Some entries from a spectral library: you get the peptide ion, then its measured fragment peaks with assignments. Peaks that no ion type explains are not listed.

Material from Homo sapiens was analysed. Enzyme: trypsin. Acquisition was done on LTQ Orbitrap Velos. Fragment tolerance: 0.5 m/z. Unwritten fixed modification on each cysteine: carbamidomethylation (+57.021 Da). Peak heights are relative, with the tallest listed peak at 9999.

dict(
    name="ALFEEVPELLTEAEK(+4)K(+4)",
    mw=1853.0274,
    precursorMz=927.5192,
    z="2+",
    data=[(461.22,260,"b_4"),(562.23,261,"a_5"),(572.24,267,"b_5-H2O"),(583.38,294,"y_10++"),(590.23,900,"b_5"),(591.24,246,"b_5 13C"),(661.27,470,"a_6"),(671.27,321,"b_6-H2O"),(689.30,1224,"b_6"),(713.36,520,"y_6"),(826.48,637,"y_7"),(835.55,1963,"y_14++"),(1028.42,330,"b_9"),(1068.61,347,"y_9"),(1148.57,484,"y_10-NH3"),(1165.55,9999,"y_10"),(1166.52,4768,"y_10 13C"),(1264.56,1291,"y_11"),(1265.58,773,"y_11 13C"),(1393.61,648,"y_12"),(1394.59,369,"y_12 13C")]
)
P(correct): 99%

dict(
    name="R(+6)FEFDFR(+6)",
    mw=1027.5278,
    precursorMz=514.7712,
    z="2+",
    data=[(311.17,330,"y_2-NH3"),(328.19,8974,"y_2"),(684.29,255,"b_5-NH3"),(701.30,9999,"b_5"),(702.27,2697,"b_5 13C")]
)
P(correct): 99%

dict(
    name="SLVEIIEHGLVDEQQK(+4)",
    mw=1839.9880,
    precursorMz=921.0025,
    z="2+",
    data=[(429.16,640,"b_4"),(518.18,704,"y_4-H2O"),(524.23,609,"b_5-H2O"),(536.24,1666,"y_4"),(537.26,554,"y_4 13C"),(542.28,776,"b_5"),(650.32,568,"y_11++"),(651.27,1636,"y_5"),(652.26,815,"y_5 13C"),(750.32,1039,"y_6"),(771.41,1445,"y_13++"),(877.42,1705,"y_15++"),(893.41,2291,"a_8"),(902.32,5351,"y_8-H2O"),(903.39,9999,"b_8-H2O"),(904.38,4201,"b_8-H2O 13C"),(911.63,3044,"p-H2O++"),(978.41,797,"b_9"),(1057.39,2418,"y_9"),(1058.44,1565,"y_9 13C"),(1091.57,1265,"b_10"),(1092.54,1077,"b_10 13C"),(1162.56,2312,"a_11"),(1186.42,1927,"y_10"),(1187.44,949,"y_10 13C"),(1190.50,2361,"b_11"),(1191.49,1260,"b_11 13C"),(1299.49,1456,"y_11"),(1300.50,1008,"y_11 13C"),(1305.55,2436,"b_12"),(1306.52,1913,"b_12 13C"),(1434.51,942,"b_13"),(1435.50,680,"b_13 13C")]
)
P(correct): 99%